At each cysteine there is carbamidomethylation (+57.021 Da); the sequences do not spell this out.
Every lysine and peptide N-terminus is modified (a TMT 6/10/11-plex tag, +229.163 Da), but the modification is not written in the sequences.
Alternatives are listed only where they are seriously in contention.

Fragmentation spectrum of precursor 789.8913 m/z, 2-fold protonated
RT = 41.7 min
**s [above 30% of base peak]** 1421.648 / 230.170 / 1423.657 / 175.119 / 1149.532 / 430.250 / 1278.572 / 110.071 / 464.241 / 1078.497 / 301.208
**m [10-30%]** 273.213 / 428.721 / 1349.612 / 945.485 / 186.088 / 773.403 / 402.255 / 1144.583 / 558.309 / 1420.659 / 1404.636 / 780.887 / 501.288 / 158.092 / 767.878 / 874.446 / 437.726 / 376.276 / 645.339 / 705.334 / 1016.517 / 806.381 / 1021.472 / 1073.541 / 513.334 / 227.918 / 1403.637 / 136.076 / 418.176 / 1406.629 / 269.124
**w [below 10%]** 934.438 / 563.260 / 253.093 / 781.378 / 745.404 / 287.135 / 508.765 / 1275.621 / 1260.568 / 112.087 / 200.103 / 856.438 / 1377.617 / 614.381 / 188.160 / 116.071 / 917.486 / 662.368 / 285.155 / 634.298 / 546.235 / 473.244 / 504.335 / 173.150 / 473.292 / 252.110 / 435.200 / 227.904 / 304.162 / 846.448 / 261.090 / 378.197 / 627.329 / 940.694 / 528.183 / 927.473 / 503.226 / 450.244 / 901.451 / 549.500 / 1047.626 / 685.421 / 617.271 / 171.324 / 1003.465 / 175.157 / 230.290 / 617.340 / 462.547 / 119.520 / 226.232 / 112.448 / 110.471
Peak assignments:
ion	m/z
y1	175.119
y2	304.162
y3	435.200
y5	563.260
y6	634.298
y7	705.334
y8	806.381
y9	934.438
y10	1021.472
y11	1078.497
y12	1149.532
y13	1278.572
b1	301.208
b2	430.250
b3	501.288
b4	558.309
b5	645.339
b6	773.403
b7	874.446
b8	945.485
b9	1016.517
b10	1073.541
b11	1144.583
b12	1275.621
y1-NH3	158.092
y2-NH3	287.135
y3-NH3	418.176
y5-NH3	546.235
y6-NH3	617.271
y10-H2O	1003.465
y13-H2O	1260.568
b5-H2O	627.329
b7-H2O	856.438
b8-H2O	927.473
a1	273.213
a2	402.255
a3	473.292
a6	745.404
a7	846.448
a8	917.486
precursor-H2O 2+	780.887
precursor-NH3 2+	781.378
AAG internal	200.103
ME internal	261.090
imm(R-NH3)	112.087
whole tag	230.170
Best candidate: AEAGSQTAAGAMER
ID confidence: secure, 99%
Modified residues: only the fixed ones | Formula: C60[13C]4H108N19[15N]O24S | Monoisotopic mass: 1577.7671 Da | Precursor error: +0.6 ppm | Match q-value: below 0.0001 | Protein match: 2',5'-phosphodiesterase 12 (PDE12, Q6L8Q7) | Protein positions: 24-37 | Neutral mass: 1577.768 Da | Residues whose order the peaks leave open: none

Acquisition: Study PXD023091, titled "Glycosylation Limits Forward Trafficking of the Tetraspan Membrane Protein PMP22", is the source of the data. In terms of species, the sample is from Homo sapiens. Conditions of this sample: strain: HEK293; material: cell lysate; treatment: anti-myc co-immunoprecipitation (PMP22 bait); extract: anti-myc immunoprecipitate; method: TMT 6-plex, MudPIT LC-MS/MS. Digested with trypsin. Fragmentation was carried out by HCD.